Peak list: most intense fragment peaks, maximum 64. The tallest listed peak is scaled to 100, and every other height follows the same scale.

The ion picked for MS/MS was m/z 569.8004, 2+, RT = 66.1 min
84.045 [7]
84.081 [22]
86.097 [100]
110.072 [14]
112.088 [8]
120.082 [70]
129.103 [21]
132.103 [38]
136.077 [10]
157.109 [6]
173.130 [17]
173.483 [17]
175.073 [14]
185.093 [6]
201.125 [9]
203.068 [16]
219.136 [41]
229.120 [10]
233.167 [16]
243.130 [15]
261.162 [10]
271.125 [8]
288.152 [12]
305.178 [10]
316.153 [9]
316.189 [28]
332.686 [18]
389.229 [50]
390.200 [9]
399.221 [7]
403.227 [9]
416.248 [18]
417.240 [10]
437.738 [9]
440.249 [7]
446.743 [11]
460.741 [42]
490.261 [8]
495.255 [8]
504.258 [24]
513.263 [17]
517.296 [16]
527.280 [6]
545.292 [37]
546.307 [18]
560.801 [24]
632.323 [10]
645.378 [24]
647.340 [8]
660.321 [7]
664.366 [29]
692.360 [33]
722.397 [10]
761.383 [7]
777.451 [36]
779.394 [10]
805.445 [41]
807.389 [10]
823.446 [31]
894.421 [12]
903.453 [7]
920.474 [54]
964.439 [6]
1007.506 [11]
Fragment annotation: 86.10 -> L/I immonium, 120.08 -> F immonium, 920.47 -> b7, 460.74 -> b7 2+, 805.45 -> b6, 219.14 -> y2, 132.10 -> y1, 545.29 -> b4, 777.45 -> a6, 692.36 -> b5, 664.37 -> a5, 560.80 -> p-H2O 2+, 504.26 -> b8 2+, 84.08 -> K-NH3 immonium, 416.25 -> b3, 233.17 -> int. FL-CO, 203.07 -> int. DS, 517.30 -> a4, 175.07 -> int. DS-CO, 288.15 -> b2, 1007.51 -> b8, 261.16 -> int. FL, 229.12 -> int. LD, 201.13 -> y2-H2O, 316.15 -> y3-H2O, 403.23 -> b6 2+, 271.13 -> b2-NH3, 495.26 -> b8-H2O 2+, 112.09 -> R-NH3 immonium, 903.45 -> b7-NH3, 399.22 -> b3-NH3, 84.05 -> E-H2O immonium, 527.28 -> b4-H2O
Sequences that fit:
* RMKEFLDSL (prob. 99%)
Calculated mass: 1137.5852 Da; Cleavages seen: 7 of 8; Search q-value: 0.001; Protein's organism: Homo sapiens; Measured neutral mass: 1137.586 Da

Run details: Origin (species): Homo sapiens. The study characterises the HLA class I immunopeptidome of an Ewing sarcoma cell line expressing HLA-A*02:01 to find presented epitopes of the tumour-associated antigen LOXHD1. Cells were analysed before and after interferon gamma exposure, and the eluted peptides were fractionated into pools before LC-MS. Sample conditions: run type: fraction series; strain: SK-N-MC expressing HLA-A*02:01; material: cells; health: Ewing sarcoma; treatment: interferon gamma; dose: 100 IU/mL; time: 24 h; extract: HLA class I peptides (bb7.2 immunoprecipitation); fraction: 5. Which protease was used? None; the peptides were measured undigested. MS2 spectra: HCD, acquired on Orbitrap Fusion.